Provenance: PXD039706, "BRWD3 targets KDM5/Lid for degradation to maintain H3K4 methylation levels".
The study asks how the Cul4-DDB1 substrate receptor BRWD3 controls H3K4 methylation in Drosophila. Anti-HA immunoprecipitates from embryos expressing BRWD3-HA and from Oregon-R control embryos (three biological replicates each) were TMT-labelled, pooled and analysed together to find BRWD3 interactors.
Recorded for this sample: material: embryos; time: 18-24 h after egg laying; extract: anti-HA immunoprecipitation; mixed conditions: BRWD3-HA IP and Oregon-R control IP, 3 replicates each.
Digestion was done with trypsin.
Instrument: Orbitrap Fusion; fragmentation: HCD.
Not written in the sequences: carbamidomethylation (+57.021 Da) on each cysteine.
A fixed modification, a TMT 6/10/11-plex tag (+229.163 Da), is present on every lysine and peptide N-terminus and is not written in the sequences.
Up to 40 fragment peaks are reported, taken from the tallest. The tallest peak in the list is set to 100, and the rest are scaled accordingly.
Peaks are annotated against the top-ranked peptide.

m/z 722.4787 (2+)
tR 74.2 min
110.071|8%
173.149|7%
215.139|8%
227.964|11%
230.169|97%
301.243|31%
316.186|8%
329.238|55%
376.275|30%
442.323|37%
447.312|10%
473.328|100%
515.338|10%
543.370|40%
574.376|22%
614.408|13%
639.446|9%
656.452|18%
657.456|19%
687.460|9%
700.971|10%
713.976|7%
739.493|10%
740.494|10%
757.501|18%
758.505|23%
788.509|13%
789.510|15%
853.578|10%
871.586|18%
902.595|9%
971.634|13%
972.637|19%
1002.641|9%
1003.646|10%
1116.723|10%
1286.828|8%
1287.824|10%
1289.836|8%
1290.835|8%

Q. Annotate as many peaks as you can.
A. y1+ = 376.275; y2+ = 473.328; y3+ = 574.376; y4+ = 687.460; y5+ = 788.509; y7+ = 1002.641; b1+ = 329.238; b2+ = 442.323; b3+ = 543.370; b4+ = 656.452; b5+ = 757.501; b7+ = 971.634; b5-H2O+ = 739.493; a1+ = 301.243; internal-LT = 215.139; internal-TIT = 316.186; whole tag = 230.169; y7+ M+1 = 1003.646

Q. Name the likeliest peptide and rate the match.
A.
  VLTITLTPK (99%)

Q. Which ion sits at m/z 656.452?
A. The peak at m/z 656.452 is assigned to b4+, which represents the first 4 residues (VLTI), charge 1+.

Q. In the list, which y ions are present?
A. y1, y2, y3, y4, y5 and y7.

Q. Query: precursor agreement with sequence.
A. The calculated m/z is 722.4812, so the error is -3.4 ppm.